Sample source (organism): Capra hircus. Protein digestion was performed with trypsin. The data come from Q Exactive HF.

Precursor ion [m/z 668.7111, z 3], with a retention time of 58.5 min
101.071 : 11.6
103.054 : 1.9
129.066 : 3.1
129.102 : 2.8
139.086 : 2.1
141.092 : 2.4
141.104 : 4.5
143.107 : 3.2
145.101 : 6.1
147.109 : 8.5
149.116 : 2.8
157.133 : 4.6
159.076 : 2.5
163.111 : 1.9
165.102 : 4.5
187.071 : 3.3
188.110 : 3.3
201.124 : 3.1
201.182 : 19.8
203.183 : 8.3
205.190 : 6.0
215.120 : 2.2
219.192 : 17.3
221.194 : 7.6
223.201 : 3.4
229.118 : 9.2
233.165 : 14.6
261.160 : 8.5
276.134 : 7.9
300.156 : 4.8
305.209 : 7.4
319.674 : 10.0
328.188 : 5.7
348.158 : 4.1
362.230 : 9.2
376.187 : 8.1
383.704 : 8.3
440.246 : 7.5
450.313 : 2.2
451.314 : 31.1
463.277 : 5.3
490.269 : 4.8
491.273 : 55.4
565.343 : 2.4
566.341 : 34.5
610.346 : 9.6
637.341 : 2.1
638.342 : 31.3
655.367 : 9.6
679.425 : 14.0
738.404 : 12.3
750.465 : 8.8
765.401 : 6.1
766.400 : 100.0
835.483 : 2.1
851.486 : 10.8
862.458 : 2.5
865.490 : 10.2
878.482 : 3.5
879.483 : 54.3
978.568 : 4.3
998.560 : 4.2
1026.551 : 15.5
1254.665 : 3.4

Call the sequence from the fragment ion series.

For the precursor at m/z 668.7111 in charge state 3+, the neutral mass is 2003.111 Da.

y ions in order from the C-terminus, measured from water plus a proton (19.018):
y1 451.314: +432.296 = K(+304.21)
y2 566.341: +115.027 = D
y3 679.425: +113.084 = L/I
y4 750.465: +71.040 = A
y5 865.490: +115.025 = D
y6 978.568: +113.078 = L/I
From the end of the y ladder to the whole peptide (MH+): 1025.55 = an unassigned stretch

b ladder as read from the N-terminus, with a proton (1.007) as the base:
b1 362.230: +361.223 = G with the terminal +304.21
b2 491.273: +129.043 = E
b3 638.342: +147.069 = F
b4 766.400: +128.058 = Q
b5 879.483: +113.083 = L/I
b6 1026.551: +147.068 = F
b8 1254.665: +228.114 = a gap (could be D + L/I, or E + V, in either order)

The matched peptide reads (+304.21)-GEFQLFLDALDK(+304.21) and has a calculated mass of 2003.119 Da. The steps do not tell L from I, so the letters chosen there are not shown by the ladders.

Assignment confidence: 99%
Fragment matches: y1 451.31 | y2 566.34 | y3 679.43 | y4 750.47 | y5 865.49 | y6 978.57 | b1 362.23 | b2 491.27 | b3 638.34 | b4 766.40 | b5 879.48 | b6 1026.55 | b8 1254.67 | b5-17 862.46 | a2 463.28 | a3 610.35 | a4 738.40 | a5 851.49 | a6 998.56 | int. DA-28 159.08 | int. DA 187.07 | int. LD-28 201.12 | int. LD 229.12 | int. LF-28 233.17 | int. LF 261.16 | int. FQ 276.13 | int. LDA 300.16 | int. FLD 376.19 | immonium Q 101.07 | intact tag 305.21